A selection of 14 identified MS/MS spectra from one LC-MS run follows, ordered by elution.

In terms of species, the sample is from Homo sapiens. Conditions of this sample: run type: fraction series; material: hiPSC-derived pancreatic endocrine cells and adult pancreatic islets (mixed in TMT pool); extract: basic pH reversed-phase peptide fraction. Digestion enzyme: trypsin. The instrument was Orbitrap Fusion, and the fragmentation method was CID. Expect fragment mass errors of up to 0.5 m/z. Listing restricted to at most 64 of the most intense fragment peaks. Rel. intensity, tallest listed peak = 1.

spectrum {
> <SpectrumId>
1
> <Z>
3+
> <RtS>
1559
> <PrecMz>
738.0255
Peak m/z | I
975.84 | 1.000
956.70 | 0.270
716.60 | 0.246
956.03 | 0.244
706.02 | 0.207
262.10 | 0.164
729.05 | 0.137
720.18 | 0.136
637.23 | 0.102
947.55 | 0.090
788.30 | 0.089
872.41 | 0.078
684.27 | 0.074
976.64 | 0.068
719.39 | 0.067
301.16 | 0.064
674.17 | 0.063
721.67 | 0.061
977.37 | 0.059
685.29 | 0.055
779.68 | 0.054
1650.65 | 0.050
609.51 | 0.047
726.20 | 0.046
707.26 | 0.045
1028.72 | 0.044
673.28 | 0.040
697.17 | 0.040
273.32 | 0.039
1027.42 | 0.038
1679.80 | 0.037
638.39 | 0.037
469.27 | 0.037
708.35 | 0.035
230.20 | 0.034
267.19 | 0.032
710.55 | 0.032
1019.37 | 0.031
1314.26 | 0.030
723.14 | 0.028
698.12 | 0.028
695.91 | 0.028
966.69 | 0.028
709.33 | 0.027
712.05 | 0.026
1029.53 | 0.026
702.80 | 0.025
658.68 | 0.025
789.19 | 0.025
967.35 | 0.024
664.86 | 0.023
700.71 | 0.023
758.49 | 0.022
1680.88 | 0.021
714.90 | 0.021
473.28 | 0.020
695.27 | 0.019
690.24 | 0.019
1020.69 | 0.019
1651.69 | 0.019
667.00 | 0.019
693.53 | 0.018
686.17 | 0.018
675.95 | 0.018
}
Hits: {"(+229.16)-APAPAPPPSGSTSC(+57.02)GDRDSR": "90%"}
Modified residues: a TMT 6/10/11-plex tag on the N-terminus and carbamidomethylation on C14
Fragment ions: 262.10 is y2, 267.19 is y4++, 788.30 is y15++, 872.41 is y17++, 956.70 is y19++, 301.16 is b1, 469.27 is b3, 637.23 is b5, 1679.80 is b16, 975.84 is b18++, 1019.37 is b19++, 947.55 is y19-H2O++, 716.60 is b6-H2O, 273.32 is a1, 638.39 is b5 13C, 1680.88 is b16 13C

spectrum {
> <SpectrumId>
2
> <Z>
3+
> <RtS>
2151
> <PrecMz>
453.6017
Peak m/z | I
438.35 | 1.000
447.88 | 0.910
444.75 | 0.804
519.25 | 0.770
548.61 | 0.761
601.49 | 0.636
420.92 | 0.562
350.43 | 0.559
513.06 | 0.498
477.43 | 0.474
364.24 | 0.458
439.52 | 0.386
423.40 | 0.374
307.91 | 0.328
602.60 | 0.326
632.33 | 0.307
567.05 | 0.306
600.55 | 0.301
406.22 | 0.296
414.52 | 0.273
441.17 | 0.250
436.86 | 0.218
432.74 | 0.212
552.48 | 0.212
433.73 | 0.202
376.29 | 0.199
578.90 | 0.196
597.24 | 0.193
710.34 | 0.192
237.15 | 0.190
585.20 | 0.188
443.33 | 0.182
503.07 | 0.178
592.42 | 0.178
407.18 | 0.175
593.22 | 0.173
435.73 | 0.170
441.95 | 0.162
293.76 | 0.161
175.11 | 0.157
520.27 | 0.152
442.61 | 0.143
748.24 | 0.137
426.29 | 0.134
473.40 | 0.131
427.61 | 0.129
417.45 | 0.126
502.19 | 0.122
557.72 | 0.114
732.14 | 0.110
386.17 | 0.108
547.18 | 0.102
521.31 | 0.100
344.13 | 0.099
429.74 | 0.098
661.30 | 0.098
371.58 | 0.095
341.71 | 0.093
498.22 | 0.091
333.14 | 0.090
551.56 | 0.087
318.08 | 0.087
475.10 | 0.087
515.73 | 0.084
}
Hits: {"(+229.16)-RGGNIILAC(+57.02)R": "99%"}
Modified residues: a TMT 6/10/11-plex tag on the N-terminus and carbamidomethylation on C9
Fragment ions: 175.11 is y1, 406.22 is y3, 519.25 is y4, 632.33 is y5, 386.17 is b1, 443.33 is b2, 307.91 is b4++, 364.24 is b5++, 420.92 is b6++, 477.43 is b7++, 513.06 is b8++, 426.29 is b2-NH3, 447.88 is precursor-H2O+++, 520.27 is y4 13C

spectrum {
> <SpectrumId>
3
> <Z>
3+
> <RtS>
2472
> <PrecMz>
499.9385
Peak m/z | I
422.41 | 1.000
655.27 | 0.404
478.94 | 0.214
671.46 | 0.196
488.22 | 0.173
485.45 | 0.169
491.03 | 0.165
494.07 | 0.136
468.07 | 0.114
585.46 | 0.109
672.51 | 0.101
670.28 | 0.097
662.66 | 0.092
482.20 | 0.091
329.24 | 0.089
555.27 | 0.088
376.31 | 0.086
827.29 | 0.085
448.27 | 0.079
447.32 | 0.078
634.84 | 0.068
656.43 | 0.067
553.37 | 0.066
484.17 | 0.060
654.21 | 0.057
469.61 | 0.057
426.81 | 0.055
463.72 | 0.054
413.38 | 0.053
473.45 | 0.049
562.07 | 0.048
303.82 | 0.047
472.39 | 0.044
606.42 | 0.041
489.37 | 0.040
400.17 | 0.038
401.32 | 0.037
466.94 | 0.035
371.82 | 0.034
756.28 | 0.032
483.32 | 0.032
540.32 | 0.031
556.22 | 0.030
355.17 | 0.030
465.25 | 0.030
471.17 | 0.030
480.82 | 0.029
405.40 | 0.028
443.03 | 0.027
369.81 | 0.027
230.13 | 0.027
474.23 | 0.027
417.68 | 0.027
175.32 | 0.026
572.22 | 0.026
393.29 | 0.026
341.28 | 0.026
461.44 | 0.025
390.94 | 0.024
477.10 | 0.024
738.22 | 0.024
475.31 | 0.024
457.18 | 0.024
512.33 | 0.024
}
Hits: {"(+229.16)-YFDTAVSRPGR": "99%"}
Modified residues: a TMT 6/10/11-plex tag on the N-terminus
Fragment ions: 329.24 is y3, 485.45 is y4, 572.22 is y5, 671.46 is y6, 371.82 is y7++, 422.41 is y8++, 553.37 is y10++, 393.29 is b1, 540.32 is b2, 655.27 is b3, 756.28 is b4, 827.29 is b5, 585.46 is b8++, 662.66 is b10++, 555.27 is y5-NH3, 512.33 is a2, 494.07 is precursor-H2O+++, 556.22 is y5-NH3 13C, 656.43 is b3 13C, 672.51 is y6 13C

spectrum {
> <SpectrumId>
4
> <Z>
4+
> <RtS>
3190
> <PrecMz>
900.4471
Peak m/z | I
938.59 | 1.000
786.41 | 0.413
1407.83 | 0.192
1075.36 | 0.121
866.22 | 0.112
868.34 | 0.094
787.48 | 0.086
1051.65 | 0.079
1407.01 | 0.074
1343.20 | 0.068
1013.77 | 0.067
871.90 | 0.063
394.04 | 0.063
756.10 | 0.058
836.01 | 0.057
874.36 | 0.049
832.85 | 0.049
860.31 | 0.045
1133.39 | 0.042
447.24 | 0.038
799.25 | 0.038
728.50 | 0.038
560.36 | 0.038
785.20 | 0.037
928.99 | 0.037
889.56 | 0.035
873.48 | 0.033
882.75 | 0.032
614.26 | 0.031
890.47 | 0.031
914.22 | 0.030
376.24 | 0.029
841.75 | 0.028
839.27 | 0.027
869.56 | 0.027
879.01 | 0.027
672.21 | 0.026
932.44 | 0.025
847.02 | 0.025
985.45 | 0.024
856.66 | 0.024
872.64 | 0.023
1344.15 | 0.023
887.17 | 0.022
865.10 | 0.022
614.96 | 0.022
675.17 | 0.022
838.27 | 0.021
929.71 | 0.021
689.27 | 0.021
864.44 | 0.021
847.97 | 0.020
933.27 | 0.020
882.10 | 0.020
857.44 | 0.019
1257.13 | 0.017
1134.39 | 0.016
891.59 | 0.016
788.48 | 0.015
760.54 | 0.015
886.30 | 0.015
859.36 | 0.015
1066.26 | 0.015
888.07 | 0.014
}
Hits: {"(+229.16)-AQTPENK(+229.16)PGHMEQDEDSC(+57.02)TAQPELAK(+229.16)": "99%"}
Modified residues: a TMT 6/10/11-plex tag on the N-terminus, a TMT 6/10/11-plex tag on K7, carbamidomethylation on C18 and a TMT 6/10/11-plex tag on K26
Fragment ions: 376.24 is y1, 447.24 is y2, 560.36 is y3, 689.27 is y4, 786.41 is y5, 985.45 is y7, 847.02 is y13++, 1343.20 is b20++, 938.59 is b21+++, 1075.36 is b25+++, 866.22 is b19-H2O+++, 787.48 is y5 13C

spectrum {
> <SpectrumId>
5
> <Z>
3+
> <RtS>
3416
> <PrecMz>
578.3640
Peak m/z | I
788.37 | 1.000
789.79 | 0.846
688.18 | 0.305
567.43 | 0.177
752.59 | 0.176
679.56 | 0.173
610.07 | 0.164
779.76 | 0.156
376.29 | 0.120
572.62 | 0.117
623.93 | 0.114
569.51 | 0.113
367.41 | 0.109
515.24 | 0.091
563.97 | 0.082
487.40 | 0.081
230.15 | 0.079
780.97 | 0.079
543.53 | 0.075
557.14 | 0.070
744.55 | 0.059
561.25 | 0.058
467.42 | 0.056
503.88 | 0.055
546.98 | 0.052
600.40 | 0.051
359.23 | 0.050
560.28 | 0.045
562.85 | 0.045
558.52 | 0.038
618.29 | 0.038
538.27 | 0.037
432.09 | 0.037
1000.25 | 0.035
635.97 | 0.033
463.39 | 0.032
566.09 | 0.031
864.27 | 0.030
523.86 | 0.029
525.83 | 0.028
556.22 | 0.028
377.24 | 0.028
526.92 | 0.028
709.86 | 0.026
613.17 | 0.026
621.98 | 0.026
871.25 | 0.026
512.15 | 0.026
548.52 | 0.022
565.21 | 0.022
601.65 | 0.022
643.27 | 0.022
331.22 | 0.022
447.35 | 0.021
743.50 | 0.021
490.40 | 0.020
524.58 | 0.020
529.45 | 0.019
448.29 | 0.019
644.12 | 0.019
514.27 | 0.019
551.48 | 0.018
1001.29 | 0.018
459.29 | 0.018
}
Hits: {"(+229.16)-EQISLAEK(+229.16)K(+229.16)": "99%"}
Modified residues: a TMT 6/10/11-plex tag on the N-terminus, a TMT 6/10/11-plex tag on K8 and a TMT 6/10/11-plex tag on K9
Fragment ions: 376.29 is y1, 367.41 is y2++, 467.42 is y4++, 523.86 is y5++, 567.43 is y6++, 623.93 is y7++, 688.18 is y8++, 487.40 is b2, 600.40 is b3, 679.56 is b8++, 331.22 is a1, 515.24 is y5-H2O++ or y5-NH3++, 572.62 is precursor-H2O+++, 377.24 is y1 13C

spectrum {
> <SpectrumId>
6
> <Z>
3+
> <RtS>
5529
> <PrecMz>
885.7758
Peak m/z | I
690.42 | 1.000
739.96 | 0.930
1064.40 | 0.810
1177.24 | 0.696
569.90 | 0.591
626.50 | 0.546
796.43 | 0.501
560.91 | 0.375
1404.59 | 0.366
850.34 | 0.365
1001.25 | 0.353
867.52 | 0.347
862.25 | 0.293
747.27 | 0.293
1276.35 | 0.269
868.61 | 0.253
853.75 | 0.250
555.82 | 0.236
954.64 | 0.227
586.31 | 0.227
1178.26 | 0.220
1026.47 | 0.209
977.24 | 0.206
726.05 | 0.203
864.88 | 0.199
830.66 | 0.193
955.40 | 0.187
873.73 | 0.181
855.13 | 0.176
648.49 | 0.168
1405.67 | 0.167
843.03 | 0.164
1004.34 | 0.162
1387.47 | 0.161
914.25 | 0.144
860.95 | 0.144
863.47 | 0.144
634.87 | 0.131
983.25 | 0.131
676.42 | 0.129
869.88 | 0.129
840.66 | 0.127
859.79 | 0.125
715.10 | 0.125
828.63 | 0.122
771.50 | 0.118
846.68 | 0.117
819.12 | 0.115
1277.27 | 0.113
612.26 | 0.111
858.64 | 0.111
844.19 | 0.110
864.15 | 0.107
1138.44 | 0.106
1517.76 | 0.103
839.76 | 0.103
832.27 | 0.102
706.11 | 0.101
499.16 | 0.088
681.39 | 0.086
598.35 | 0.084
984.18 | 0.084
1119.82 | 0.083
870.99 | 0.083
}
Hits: {"(+229.16)-GALDEQASHIQVLSDDVC(+57.02)ANQR": "99%"}
Modified residues: a TMT 6/10/11-plex tag on the N-terminus and carbamidomethylation on C18
Fragment ions: 747.27 is y6, 862.25 is y7, 977.24 is y8, 1064.40 is y9, 1276.35 is y11, 1404.59 is y12, 1517.76 is y13, 586.31 is b4, 715.10 is b5, 914.25 is b7, 1001.25 is b8, 1138.44 is b9, 569.90 is b9++, 626.50 is b10++, 690.42 is b11++, 739.96 is b12++, 796.43 is b13++, 839.76 is b14++, 1004.34 is b17++, 1119.82 is b19++, 681.39 is b11-H2O++, 1177.24 is b20++ or y10, 1277.27 is y11 13C, 1405.67 is y12 13C

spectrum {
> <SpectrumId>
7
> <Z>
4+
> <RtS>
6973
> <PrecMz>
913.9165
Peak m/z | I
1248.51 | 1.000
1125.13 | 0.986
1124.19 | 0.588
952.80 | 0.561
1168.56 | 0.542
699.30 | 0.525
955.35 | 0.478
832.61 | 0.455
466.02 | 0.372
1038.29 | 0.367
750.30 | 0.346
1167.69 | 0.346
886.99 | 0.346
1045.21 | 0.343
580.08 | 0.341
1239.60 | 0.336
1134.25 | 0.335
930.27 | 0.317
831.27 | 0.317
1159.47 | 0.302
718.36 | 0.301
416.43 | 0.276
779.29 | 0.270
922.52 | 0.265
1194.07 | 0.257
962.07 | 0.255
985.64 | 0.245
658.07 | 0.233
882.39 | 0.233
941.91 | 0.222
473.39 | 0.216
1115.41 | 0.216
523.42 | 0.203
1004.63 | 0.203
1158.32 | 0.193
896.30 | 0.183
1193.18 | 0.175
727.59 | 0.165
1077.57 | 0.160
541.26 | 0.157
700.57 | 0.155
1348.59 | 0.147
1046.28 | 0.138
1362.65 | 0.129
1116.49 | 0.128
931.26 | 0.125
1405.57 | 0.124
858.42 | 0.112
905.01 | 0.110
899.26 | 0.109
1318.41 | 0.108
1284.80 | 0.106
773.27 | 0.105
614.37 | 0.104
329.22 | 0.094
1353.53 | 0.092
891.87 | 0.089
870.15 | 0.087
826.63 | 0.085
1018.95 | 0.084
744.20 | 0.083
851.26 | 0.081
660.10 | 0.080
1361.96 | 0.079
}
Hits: {"(+229.16)-AC(+57.02)EQLVDLC(+57.02)SPDLNPC(+57.02)QHEAQC(+57.02)VGTPDGPR": "99%"}
Modified residues: a TMT 6/10/11-plex tag on the N-terminus, carbamidomethylation on C2, carbamidomethylation on C9, carbamidomethylation on C16 and carbamidomethylation on C22
Fragment ions: 329.22 is y3, 541.26 is y5, 699.30 is y7, 905.01 is y16++, 962.07 is y17++, 1018.95 is y18++, 1124.19 is y20++, 750.30 is y20+++, 1167.69 is y21++, 832.61 is y22+++, 870.15 is y23+++, 1361.96 is y24++, 718.36 is b4, 831.27 is b5, 930.27 is b6, 1045.21 is b7, 1158.32 is b8, 1318.41 is b9, 660.10 is b9++, 1405.57 is b10, 1348.59 is b21++, 1115.41 is b17++ or y20-H2O++, 1248.51 is b19++ or y22++, 931.26 is b6 13C, 1046.28 is b7 13C

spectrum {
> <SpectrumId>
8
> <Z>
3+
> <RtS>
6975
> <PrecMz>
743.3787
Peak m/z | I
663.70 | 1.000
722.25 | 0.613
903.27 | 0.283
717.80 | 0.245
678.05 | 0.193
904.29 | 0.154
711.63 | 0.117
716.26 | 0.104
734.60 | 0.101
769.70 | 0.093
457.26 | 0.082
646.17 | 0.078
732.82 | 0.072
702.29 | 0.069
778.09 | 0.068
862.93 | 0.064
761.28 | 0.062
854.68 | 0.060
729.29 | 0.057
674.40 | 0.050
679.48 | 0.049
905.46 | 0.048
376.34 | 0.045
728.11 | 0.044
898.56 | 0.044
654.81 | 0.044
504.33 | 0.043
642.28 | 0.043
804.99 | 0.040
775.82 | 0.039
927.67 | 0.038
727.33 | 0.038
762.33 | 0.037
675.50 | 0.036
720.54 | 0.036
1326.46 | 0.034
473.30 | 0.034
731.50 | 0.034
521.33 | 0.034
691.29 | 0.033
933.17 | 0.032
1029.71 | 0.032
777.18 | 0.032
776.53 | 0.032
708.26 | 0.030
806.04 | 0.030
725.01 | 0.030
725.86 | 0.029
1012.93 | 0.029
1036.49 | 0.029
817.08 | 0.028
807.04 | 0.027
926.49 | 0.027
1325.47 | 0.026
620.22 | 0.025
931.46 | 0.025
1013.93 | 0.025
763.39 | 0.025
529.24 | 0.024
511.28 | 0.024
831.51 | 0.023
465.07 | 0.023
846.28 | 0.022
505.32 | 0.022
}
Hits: {"(+229.16)-VDFSPQPPYNYAVTASSR": "90%"}
Modified residues: a TMT 6/10/11-plex tag on the N-terminus
Fragment ions: 620.22 is y6, 691.29 is y7, 1325.47 is y12, 663.70 is y12++, 727.33 is y13++, 775.82 is y14++, 678.05 is b4, 903.27 is b6, 769.70 is b11++, 904.29 is b6 13C

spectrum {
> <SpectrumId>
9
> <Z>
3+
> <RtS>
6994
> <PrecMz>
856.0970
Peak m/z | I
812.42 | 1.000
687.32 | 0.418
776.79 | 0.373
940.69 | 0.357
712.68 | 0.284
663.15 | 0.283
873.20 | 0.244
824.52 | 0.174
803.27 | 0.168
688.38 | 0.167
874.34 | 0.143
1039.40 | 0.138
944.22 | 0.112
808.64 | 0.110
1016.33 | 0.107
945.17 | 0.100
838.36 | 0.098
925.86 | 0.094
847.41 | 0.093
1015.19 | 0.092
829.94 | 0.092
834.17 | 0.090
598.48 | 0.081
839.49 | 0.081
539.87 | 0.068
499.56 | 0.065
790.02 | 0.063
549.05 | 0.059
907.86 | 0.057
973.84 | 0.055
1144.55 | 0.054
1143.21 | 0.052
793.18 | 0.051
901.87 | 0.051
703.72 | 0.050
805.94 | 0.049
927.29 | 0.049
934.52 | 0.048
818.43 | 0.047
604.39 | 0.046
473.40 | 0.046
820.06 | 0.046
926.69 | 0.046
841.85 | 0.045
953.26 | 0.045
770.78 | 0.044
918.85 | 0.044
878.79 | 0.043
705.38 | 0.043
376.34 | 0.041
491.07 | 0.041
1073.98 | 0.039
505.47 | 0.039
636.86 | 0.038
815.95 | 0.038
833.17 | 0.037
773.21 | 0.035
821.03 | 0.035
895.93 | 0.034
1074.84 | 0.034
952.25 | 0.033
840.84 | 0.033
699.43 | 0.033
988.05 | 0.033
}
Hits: {"(+229.16)-GLEDHESVVEVQAAWPVGGDSR": "90%"}
Modified residues: a TMT 6/10/11-plex tag on the N-terminus
Fragment ions: 491.07 is y5, 687.32 is y7, 873.20 is y8, 944.22 is y9, 1015.19 is y10, 598.48 is b9++, 663.15 is b10++, 712.68 is b11++, 776.79 is b12++, 847.41 is b14++, 940.69 is b15++, 927.29 is y9-NH3, 838.36 is b14-H2O++, 803.27 is b13-NH3++ or b13-H2O++, 688.38 is y7 13C, 874.34 is y8 13C

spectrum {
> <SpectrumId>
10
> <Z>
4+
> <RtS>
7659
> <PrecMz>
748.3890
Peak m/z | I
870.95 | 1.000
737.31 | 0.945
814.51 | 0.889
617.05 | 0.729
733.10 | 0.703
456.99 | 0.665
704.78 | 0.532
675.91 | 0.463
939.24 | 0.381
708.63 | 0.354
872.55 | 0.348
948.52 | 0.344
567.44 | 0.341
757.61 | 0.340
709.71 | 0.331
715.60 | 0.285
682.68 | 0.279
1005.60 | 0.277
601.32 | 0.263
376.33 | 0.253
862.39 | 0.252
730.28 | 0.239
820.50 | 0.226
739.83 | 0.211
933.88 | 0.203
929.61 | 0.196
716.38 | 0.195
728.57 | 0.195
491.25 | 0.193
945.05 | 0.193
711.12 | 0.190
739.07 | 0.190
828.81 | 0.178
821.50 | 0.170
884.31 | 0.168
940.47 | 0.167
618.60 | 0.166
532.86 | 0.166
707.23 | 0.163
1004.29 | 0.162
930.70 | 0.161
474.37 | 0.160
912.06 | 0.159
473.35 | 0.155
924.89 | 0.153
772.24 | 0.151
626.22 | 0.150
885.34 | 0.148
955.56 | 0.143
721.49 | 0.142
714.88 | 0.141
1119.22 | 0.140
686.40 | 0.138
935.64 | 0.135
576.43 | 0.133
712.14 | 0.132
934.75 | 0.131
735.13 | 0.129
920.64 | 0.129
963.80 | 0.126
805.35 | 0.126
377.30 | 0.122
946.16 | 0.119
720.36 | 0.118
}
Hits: {"(+229.16)-NFQC(+57.02)VDASVLNYDC(+57.02)DVQK(+229.16)K(+229.16)": "99%"}
Modified residues: a TMT 6/10/11-plex tag on the N-terminus, carbamidomethylation on C4, carbamidomethylation on C14, a TMT 6/10/11-plex tag on K18 and a TMT 6/10/11-plex tag on K19
Fragment ions: 376.33 is y1, 618.60 is y6++, 675.91 is y7++, 757.61 is y8++, 814.51 is y9++, 870.95 is y10++, 920.64 is y11++, 491.25 is b2, 682.68 is b10++, 473.35 is b2-H2O, 601.32 is b3-H2O, 617.05 is b9-H2O++

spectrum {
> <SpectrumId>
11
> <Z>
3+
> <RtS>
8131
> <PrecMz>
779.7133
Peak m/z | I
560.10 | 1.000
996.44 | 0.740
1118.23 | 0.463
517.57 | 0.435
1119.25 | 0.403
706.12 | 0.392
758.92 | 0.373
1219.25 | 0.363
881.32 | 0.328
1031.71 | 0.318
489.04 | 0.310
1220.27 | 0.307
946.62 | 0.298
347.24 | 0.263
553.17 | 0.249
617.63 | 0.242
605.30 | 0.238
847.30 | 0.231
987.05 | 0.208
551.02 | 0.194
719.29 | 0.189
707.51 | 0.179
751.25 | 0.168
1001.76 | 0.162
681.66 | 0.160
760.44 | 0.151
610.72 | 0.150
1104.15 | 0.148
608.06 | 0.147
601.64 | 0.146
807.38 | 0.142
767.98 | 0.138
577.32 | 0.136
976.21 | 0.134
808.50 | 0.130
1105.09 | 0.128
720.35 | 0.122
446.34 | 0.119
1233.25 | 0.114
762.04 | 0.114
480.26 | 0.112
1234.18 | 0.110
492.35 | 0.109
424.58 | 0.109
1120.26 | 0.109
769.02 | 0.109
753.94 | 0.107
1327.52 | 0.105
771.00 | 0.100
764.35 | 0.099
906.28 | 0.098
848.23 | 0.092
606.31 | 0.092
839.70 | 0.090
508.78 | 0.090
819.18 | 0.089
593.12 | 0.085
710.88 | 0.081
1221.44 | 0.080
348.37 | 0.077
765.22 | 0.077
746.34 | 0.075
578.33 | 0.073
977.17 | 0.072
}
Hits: {"(+229.16)-DFLNQEGADPDSIEMVATR": "99%"}
Modified residues: a TMT 6/10/11-plex tag on the N-terminus
Fragment ions: 347.24 is y3, 446.34 is y4, 706.12 is y6, 819.18 is y7, 906.28 is y8, 1118.23 is y10, 560.10 is y10++, 1233.25 is y11, 617.63 is y11++, 681.66 is y13++, 746.34 is y14++, 605.30 is b3, 719.29 is b4, 847.30 is b5, 976.21 is b6, 1219.25 is b9, 881.32 is b14++, 946.62 is b15++, 1031.71 is b17++, 807.38 is b13-H2O++, 987.05 is b16-H2O++, 577.32 is y5 or a3, 606.31 is b3 13C, 848.23 is b5 13C, 977.17 is b6 13C, 1119.25 is y10 13C, 1220.27 is b9 13C, 1234.18 is y11 13C

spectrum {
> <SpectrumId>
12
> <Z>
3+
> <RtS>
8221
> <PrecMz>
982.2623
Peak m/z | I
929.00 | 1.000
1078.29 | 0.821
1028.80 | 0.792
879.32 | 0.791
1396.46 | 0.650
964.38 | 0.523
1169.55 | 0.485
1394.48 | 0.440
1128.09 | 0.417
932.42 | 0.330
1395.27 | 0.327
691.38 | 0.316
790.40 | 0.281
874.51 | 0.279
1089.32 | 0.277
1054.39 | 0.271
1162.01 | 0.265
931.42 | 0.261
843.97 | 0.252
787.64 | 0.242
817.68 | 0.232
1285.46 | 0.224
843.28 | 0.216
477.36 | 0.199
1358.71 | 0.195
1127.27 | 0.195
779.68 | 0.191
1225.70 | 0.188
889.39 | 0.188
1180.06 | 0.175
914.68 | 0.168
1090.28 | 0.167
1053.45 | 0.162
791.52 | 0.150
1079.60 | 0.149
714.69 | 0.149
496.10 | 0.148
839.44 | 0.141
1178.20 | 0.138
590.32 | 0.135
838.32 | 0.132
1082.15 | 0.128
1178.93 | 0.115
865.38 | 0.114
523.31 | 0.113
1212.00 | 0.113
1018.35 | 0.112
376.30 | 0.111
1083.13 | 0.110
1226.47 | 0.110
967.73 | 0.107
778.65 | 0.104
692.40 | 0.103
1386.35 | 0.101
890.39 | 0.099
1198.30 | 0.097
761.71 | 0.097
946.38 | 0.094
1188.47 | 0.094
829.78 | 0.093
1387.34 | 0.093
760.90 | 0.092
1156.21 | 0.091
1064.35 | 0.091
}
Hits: {"(+229.16)-K(+229.16)AESPVK(+229.16)EEAVAEVVTITK(+229.16)": "99%"}
Modified residues: a TMT 6/10/11-plex tag on the N-terminus, a TMT 6/10/11-plex tag on K1, a TMT 6/10/11-plex tag on K7 and a TMT 6/10/11-plex tag on K19
Fragment ions: 376.30 is y1, 477.36 is y2, 590.32 is y3, 691.38 is y4, 790.40 is y5, 889.39 is y6, 1079.60 is y16++, 1180.06 is y18++, 787.64 is b3, 874.51 is b4, 843.97 is b9++, 879.32 is b10++, 929.00 is b11++, 964.38 is b12++, 1028.80 is b13++, 1078.29 is b14++, 1128.09 is b15++, 1178.20 is b16++, 1285.46 is b18++, 1225.70 is b17-H2O++, 692.40 is y4 13C, 791.52 is y5 13C, 890.39 is y6 13C

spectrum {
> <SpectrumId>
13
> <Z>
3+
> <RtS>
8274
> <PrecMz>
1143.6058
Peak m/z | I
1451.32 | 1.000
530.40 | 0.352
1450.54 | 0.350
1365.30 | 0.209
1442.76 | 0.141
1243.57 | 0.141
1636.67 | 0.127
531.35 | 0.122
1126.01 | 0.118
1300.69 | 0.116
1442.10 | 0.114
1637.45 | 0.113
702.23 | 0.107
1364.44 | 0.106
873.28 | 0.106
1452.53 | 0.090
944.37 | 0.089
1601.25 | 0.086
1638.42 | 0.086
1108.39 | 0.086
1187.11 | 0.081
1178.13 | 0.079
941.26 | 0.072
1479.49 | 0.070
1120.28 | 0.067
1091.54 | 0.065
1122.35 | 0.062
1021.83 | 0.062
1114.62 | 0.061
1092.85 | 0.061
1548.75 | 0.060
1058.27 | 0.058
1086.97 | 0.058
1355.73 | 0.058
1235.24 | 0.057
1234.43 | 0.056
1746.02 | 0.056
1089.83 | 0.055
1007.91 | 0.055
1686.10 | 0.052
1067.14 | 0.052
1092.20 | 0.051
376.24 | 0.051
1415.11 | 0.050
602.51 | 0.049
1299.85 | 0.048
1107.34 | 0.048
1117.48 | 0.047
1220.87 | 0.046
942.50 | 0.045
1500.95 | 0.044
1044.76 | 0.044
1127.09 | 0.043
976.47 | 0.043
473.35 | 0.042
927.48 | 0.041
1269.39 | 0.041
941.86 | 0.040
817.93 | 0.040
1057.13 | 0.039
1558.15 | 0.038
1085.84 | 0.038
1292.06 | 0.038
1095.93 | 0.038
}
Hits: {"(+229.16)-SLATWENENK(+229.16)IHC(+57.02)TQTLLEGDGPK(+229.16)": "90%"}
Modified residues: a TMT 6/10/11-plex tag on the N-terminus, a TMT 6/10/11-plex tag on K10, carbamidomethylation on C13 and a TMT 6/10/11-plex tag on K24
Fragment ions: 376.24 is y1, 530.40 is y3, 702.23 is y5, 944.37 is y7, 873.28 is b11++, 1243.57 is b17++, 1299.85 is b18++, 1364.44 is b19++, 1450.54 is b21++, 927.48 is y7-NH3, 1126.01 is y16-H2O++, 531.35 is y3 13C

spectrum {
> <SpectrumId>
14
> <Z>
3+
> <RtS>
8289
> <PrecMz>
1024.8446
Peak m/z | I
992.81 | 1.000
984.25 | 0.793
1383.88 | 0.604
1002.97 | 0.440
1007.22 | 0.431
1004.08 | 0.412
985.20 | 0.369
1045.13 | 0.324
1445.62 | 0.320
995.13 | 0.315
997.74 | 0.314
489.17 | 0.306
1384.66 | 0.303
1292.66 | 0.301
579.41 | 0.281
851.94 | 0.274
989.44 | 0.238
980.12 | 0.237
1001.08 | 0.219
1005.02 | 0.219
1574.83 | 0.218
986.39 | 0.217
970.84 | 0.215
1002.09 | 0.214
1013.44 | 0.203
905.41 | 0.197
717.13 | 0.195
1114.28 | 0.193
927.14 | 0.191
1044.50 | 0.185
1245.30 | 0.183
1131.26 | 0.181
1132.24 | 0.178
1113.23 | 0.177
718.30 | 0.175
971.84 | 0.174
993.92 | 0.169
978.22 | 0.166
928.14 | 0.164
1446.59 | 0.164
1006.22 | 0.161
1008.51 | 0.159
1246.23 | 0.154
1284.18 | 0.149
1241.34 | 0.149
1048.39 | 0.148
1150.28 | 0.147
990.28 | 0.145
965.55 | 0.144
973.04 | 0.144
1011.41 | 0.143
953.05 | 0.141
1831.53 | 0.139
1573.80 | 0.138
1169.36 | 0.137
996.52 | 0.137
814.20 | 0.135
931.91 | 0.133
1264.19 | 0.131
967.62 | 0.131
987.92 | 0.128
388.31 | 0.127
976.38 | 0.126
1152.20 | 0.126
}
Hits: {"(+229.16)-SIQMNQAENSLQEEQEGPLDLTVNR": "99%"}
Modified residues: a TMT 6/10/11-plex tag on the N-terminus
Fragment ions: 388.31 is y3, 489.17 is y4, 717.13 is y6, 984.25 is y9, 1241.34 is y11, 814.20 is y14++, 1445.62 is b11, 1573.80 is b12, 851.94 is b13++, 1045.13 is b16++, 1292.66 is b21++, 905.41 is y16-H2O++, 1383.88 is b23-H2O++, 985.20 is y9 13C, 1446.59 is b11 13C